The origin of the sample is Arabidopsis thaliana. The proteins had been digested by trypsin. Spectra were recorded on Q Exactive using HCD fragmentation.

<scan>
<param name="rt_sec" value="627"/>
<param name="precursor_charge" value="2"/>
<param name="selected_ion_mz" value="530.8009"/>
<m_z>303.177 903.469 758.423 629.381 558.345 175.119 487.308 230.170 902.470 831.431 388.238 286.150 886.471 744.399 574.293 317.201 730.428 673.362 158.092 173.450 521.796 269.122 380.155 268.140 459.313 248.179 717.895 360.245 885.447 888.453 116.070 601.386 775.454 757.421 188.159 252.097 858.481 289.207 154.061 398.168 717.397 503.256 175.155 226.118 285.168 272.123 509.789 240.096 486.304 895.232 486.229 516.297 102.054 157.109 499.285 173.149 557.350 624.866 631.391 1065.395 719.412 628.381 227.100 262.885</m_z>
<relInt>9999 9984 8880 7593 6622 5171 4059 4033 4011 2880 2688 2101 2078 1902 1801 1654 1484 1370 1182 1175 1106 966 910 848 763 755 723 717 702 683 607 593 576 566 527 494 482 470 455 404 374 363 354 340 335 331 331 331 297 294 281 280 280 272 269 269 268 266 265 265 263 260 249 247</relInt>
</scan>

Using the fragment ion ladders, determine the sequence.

The precursor ion (m/z 530.8009, charge 2+) has a neutral mass of 1059.587 Da.

Series: y; read from: C-terminus; start: water plus a proton (19.018):
y1 175.119: +156.101 = R
y2 303.177: +128.058 = Q
y4 503.256: +200.079 = possibly A + E (order not shown)
y5 574.293: +71.037 = A
y6 673.362: +99.069 = V
y7 744.399: +71.037 = A
Gap from the last y ion to MH+: 316.20 = S with the terminal +229.16

The b series is read from the N-terminus and starts from a proton (1.007):
b1 317.201: +316.194 = S with the terminal +229.16
b2 388.238: +71.037 = A
b3 487.308: +99.070 = V
b4 558.345: +71.037 = A
b5 629.381: +71.036 = A
b6 758.423: +129.042 = E
Last b ion to MH+ minus water: 284.16 = possibly Q + R (order not shown)

(+229.16)-SAVAAEQR matches; calculated mass 1059.588 Da.

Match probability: 0.99
Assigned peaks:
175.119: y1
303.177: y2
503.256: y4
574.293: y5
673.362: y6
744.399: y7
317.201: b1
388.238: b2
487.308: b3
558.345: b4
629.381: b5
758.423: b6
157.109: y1-H2O
158.092: y1-NH3
285.168: y2-H2O
286.150: y2-NH3
486.229: y4-NH3
289.207: a1
360.245: a2
459.313: a3
601.386: a5
730.428: a6
521.796: p-H2O^2+
272.123: internal-AAE
102.054: immonium E
230.170: whole tag